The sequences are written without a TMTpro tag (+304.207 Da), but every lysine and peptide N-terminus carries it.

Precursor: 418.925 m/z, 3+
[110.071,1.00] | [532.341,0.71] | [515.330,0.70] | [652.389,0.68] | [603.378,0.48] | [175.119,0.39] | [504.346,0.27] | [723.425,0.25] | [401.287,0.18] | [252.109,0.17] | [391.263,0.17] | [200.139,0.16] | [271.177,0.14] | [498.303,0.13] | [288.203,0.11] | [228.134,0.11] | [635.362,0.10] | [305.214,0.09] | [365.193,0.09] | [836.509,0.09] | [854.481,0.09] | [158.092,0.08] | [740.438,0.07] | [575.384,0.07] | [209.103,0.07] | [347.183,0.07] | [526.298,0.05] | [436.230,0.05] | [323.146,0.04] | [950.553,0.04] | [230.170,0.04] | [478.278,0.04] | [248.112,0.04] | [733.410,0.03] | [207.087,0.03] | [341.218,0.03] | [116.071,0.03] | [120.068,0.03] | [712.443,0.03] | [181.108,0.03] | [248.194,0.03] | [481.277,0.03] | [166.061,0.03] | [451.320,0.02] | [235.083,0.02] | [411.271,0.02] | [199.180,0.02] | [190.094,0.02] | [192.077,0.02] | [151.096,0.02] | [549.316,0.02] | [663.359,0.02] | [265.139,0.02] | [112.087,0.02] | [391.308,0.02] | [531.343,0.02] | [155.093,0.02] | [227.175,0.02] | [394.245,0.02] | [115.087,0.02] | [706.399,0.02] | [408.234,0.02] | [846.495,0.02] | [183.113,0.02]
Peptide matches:
1. NLAHNILR | very strong
Matched intensity: 90%
Backbone bonds with an ion: 7 of 7
Protein: Prolargin (Prelp, Q9JK53)
Peptide ends: one end was not made by the enzyme
Order taken from the database: none
Fragment assignments:
imm(H) 110.071
b2 532.341
y4 515.330
y5 652.389
b3 603.378
y1 175.119
a2 504.346
y6 723.425
y3 401.287
HN internal 252.109
a1 391.263
NI-CO internal 200.139
y2-NH3 271.177
y4-NH3 498.303
y2 288.203
NI internal 228.134
y5-NH3 635.362
whole tag 305.214
HNI internal 365.193
y7 836.509
b5 854.481
y1-NH3 158.092
b4 740.438
a3 575.384
AH internal 209.103
LAHN internal 436.230
AHN internal 323.146
HNIL internal 478.278
NIL internal 341.218
a4 712.443
AH-CO internal 181.108
IL-CO internal 199.180
imm(R-NH3) 112.087
IL internal 227.175
y6-NH3 706.399

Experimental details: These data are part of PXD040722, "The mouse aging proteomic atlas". Organism: Mus musculus. Recorded for this sample: strain: C57BL/6J; genotype: wild type; mixed in run: ages 6, 15, 24 and 30 months. Digestion of the proteins employed trypsin. Source instrument: Orbitrap Fusion Lumos.